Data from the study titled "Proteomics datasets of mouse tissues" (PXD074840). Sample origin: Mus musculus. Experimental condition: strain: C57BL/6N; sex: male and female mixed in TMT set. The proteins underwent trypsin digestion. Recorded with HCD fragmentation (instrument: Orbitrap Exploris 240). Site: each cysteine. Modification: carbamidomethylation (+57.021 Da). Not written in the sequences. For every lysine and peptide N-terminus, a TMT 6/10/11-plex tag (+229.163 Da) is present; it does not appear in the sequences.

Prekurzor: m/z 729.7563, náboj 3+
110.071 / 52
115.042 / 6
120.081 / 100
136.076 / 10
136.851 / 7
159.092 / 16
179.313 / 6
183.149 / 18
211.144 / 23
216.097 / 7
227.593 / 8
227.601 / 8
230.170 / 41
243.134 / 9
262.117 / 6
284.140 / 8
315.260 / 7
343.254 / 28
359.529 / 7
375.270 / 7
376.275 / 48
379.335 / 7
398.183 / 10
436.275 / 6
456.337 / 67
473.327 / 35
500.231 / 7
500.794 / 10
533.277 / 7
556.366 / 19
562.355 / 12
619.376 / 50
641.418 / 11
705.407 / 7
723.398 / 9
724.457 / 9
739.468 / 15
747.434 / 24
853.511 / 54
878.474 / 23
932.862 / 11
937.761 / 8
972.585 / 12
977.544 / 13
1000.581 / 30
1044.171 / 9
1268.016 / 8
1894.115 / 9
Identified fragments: y1 = 376.28; y2 = 562.36; y3 = 619.38; y4 = 747.43; y5 = 878.47; y6 = 977.54; b1 = 343.25; b2 = 456.34; b4 = 739.47; b5 = 853.51; b6 = 1000.58; a1 = 315.26; a6 = 972.59; IP-CO internal = 183.15; IP internal = 211.14; NF internal = 262.12; PW internal = 284.14; PWN internal = 398.18; imm. F = 120.08; imm. W = 159.09; intact tag = 230.17
Top hit: IIPWNFPLVMQGWK
Probability correct: 0.99
Modifications: only the fixed ones
Monoisotopic mass: 2186.2480 Da
Precursor mass error: -0.4 ppm
Bonds covered: 11 of 13
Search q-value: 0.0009
From protein: Aldehyde dehydrogenase X, mitochondrial (Aldh1b1, Q9CZS1)
Position in protein: 184-197
Organism: Mus musculus
Neutral mass: 2186.247 Da
Peptide ends: one end was not made by the enzyme
Order taken from the database: P3-W4, P7-L8